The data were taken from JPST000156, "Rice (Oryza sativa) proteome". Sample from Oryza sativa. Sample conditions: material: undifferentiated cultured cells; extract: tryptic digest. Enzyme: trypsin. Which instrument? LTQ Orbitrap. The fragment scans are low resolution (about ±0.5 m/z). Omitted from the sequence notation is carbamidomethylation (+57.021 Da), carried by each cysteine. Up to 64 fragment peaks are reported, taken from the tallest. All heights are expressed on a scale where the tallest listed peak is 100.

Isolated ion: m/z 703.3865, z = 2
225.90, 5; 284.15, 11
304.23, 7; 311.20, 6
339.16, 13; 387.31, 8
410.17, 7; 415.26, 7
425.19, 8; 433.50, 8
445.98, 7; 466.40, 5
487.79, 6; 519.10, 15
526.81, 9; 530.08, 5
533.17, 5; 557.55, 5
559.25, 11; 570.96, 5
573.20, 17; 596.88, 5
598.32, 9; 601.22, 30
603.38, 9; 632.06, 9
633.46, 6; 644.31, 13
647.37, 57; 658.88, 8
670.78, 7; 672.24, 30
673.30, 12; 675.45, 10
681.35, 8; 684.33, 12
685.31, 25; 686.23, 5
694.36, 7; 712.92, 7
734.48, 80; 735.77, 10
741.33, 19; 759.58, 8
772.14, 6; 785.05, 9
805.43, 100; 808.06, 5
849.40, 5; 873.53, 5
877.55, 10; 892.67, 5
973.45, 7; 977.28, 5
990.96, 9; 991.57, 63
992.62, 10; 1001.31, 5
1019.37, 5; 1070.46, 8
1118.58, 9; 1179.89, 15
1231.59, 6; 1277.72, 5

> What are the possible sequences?
LLGMWASPYVLR, probability 99%

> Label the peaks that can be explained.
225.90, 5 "unassigned"; 284.15, 11 "b3"
304.23, 7 "unassigned"; 311.20, 6 "unassigned"
339.16, 13 "unassigned"; 387.31, 8 "unassigned"
410.17, 7 "unassigned"; 415.26, 7 "b4"
425.19, 8 "unassigned"; 433.50, 8 "unassigned"
445.98, 7 "unassigned"; 466.40, 5 "unassigned"
487.79, 6 "unassigned"; 519.10, 15 "unassigned"
526.81, 9 "unassigned"; 530.08, 5 "unassigned"
533.17, 5 "unassigned"; 557.55, 5 "unassigned"
559.25, 11 "unassigned"; 570.96, 5 "unassigned"
573.20, 17 "unassigned"; 596.88, 5 "unassigned"
598.32, 9 "unassigned"; 601.22, 30 "b5"
603.38, 9 "unassigned"; 632.06, 9 "unassigned"
633.46, 6 "unassigned"; 644.31, 13 "a6"
647.37, 57 "y5"; 658.88, 8 "unassigned"
670.78, 7 "unassigned"; 672.24, 30 "b6"
673.30, 12 "b6 iso1"; 675.45, 10 "unassigned"
681.35, 8 "unassigned"; 684.33, 12 "unassigned"
685.31, 25 "unassigned"; 686.23, 5 "unassigned"
694.36, 7 "precursor-H2O 2+"; 712.92, 7 "unassigned"
734.48, 80 "y6"; 735.77, 10 "unassigned"
741.33, 19 "b7-H2O"; 759.58, 8 "unassigned"
772.14, 6 "unassigned"; 785.05, 9 "unassigned"
805.43, 100 "y7"; 808.06, 5 "unassigned"
849.40, 5 "unassigned"; 873.53, 5 "unassigned"
877.55, 10 "unassigned"; 892.67, 5 "unassigned"
973.45, 7 "y8-H2O"; 977.28, 5 "unassigned"
990.96, 9 "unassigned"; 991.57, 63 "y8"
992.62, 10 "y8 iso1"; 1001.31, 5 "unassigned"
1019.37, 5 "b9"; 1070.46, 8 "unassigned"
1118.58, 9 "b10"; 1179.89, 15 "unassigned"
1231.59, 6 "b11"; 1277.72, 5 "unassigned"

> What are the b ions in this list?
b3, b4, b5, b6, b9, b10 and b11.

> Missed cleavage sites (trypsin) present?
Missed sites: 0.

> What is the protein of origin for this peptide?
glutathione transferase (Os10g0527800, Q7G7F4), residues 10 to 21 (other genes whose proteins hold it: 1).